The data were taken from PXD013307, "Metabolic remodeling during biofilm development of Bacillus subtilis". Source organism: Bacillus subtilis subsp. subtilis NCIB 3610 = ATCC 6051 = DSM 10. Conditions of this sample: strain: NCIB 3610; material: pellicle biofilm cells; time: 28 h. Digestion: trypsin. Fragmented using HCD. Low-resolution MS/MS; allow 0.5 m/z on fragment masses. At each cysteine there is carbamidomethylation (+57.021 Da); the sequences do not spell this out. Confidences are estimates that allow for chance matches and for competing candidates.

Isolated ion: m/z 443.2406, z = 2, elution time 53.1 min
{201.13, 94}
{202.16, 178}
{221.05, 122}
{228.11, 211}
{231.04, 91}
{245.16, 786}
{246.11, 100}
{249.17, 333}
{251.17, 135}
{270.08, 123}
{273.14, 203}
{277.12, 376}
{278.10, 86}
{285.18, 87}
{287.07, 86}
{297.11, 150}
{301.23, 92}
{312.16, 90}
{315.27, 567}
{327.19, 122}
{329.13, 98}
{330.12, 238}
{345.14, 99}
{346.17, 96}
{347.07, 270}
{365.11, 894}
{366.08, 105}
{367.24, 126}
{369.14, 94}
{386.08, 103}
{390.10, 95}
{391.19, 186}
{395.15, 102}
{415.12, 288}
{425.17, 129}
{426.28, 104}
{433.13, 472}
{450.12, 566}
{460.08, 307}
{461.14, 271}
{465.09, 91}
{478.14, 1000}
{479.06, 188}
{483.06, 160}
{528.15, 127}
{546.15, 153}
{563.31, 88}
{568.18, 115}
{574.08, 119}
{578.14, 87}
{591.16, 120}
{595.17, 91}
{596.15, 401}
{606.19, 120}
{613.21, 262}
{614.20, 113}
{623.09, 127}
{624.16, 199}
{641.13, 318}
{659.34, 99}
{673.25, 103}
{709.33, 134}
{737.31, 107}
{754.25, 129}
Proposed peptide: YSNLYLL - 0.95
Modified residues: none | Formula: C43H64N8O12 | Calculated monoisotopic mass: 884.4644 Da | Explained intensity: 32% | Bond coverage: 5 of 6 | Observed mass: 884.467 Da | Residues the ladder does not order: Y1-S2
Peaks accounted for: 245.16 [y2] | 251.17 [b2] | 365.11 [b3] | 478.14 [b4] | 641.13 [b5] | 754.25 [b6] | 347.07 [b3-H2O] | 460.08 [b4-H2O] | 737.31 [b6-NH3] | 366.08 [b3 M+1] | 479.06 [b4 M+1]